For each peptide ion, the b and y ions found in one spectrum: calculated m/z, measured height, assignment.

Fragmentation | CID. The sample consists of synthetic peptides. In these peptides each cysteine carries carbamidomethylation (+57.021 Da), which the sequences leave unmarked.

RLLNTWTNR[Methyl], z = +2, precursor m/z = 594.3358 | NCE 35
189.135|200 "y1",
270.192|50 "b2",
295.656|20 "y4²⁺",
303.178|40 "y2",
383.277|120 "b3",
392.727|30 "b6²⁺",
404.225|70 "y3",
443.251|20 "b7²⁺",
497.319|180 "b4",
500.272|20 "b8²⁺",
590.305|50 "y4",
598.367|80 "b5",
691.352|160 "y5",
784.446|400 "b6",
805.395|180 "y6",
885.494|360 "b7",
918.479|380 "y7",
999.537|999 "b8",
1031.563|460 "y8"

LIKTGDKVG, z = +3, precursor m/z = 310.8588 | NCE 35
227.175|60 "b2",
228.663|10 "b4²⁺",
352.701|859 "y7²⁺",
409.243|999 "y8²⁺",
475.251|30 "y5",
576.299|100 "y6"

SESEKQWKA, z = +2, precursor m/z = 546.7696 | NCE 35
217.082|490 "b2",
218.150|190 "y2",
304.114|80 "b3",
330.695|20 "y5²⁺",
404.229|140 "y3",
433.157|120 "b4",
438.732|999 "y7²⁺",
502.246|310 "b8²⁺",
503.254|50 "y8²⁺",
532.288|220 "y4",
561.251|30 "b5",
660.383|320 "y5",
689.310|280 "b6",
789.425|140 "y6",
875.389|809 "b7",
876.457|729 "y7",
1003.484|20 "b8"

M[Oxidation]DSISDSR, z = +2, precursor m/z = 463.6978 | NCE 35
175.119|111 "y1",
262.151|999 "y2",
263.070|311 "b2",
289.151|44 "y5²⁺",
332.667|22 "y6²⁺",
350.102|178 "b3",
377.178|155 "y3",
390.180|44 "y7²⁺",
550.218|44 "b5",
577.294|289 "y5",
664.326|266 "y6",
665.245|311 "b6",
752.277|44 "b7",
779.353|111 "y7"

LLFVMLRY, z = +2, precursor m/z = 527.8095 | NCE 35
182.081|250 "y1",
227.175|220 "b2",
291.657|10 "y4²⁺",
338.182|90 "y2",
374.244|130 "b3",
414.725|190 "y6²⁺",
437.273|999 "b7²⁺",
451.266|220 "y3",
471.267|70 "y7²⁺",
473.312|160 "b4",
582.307|320 "y4",
604.353|90 "b5",
681.375|240 "y5",
717.437|60 "b6",
828.444|779 "y6",
873.538|470 "b7"